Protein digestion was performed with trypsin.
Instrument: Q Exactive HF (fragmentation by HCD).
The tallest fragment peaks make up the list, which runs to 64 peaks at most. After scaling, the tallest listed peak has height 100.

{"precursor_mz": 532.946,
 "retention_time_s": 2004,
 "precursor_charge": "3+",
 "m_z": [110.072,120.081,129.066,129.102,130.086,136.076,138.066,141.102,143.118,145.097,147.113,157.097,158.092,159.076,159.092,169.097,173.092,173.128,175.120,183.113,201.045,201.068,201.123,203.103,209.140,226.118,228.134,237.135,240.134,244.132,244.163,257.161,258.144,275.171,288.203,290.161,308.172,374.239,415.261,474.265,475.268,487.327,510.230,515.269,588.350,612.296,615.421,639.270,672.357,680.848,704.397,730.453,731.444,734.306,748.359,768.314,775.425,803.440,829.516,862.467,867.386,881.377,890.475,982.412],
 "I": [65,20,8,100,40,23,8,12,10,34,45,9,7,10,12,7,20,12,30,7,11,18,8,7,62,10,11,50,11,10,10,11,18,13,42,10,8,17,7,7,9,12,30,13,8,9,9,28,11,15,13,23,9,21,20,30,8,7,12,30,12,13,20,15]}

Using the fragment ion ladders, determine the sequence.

From precursor m/z 532.946 and charge 3+, the neutral mass comes to 1595.816 Da.

Series: y; read from: C-terminus; start: water plus a proton (19.018):
y1 147.113: +128.095 = K
y2 275.171: +128.058 = Q
y3 374.239: +99.068 = V
y4 487.327: +113.088 = L/I
y5 615.421: +128.094 = K
y6 730.453: +115.032 = D
y7 829.516: +99.063 = V
End of the y ladder to MH+: 767.31 = unidentified residues

b-ion series, N-terminus onward, starting at 1.007 (a proton):
b2 237.135: +236.128 = a gap, perhaps H + V
b3 308.172: +71.037 = A
b5 510.230: +202.058 = a gap, perhaps A + M, or D + S
b6 639.270: +129.040 = E
b7 768.314: +129.044 = E
b8 867.386: +99.072 = V
b9 982.412: +115.026 = D

Combined: <236.128>A<202.058>EEVDKLVQK. These steps give only the mass of each gap. Read L as L or I.

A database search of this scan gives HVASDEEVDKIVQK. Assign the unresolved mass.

236.128: HV, 236.127 by calculation
202.058: SD, 202.059 by calculation
Its calculated mass is 1595.816 Da, and the precursor gives 1595.816.

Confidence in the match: secure, 99%
What each peak is: 147.113 = y1; 275.171 = y2; 374.239 = y3; 487.327 = y4; 244.163 = y4 2+; 615.421 = y5; 730.453 = y6; 829.516 = y7; 415.261 = y7 2+; 680.848 = y12 2+; 237.135 = b2; 308.172 = b3; 510.230 = b5; 639.270 = b6; 768.314 = b7; 867.386 = b8; 982.412 = b9; 612.296 = b11 2+; 129.102 = y1-H2O; 130.086 = y1-NH3; 257.161 = y2-H2O; 258.144 = y2-NH3; 290.161 = b3-H2O; 209.140 = a2; 159.076 = internal AS; 228.134 = internal VQ; 110.072 = imm(H)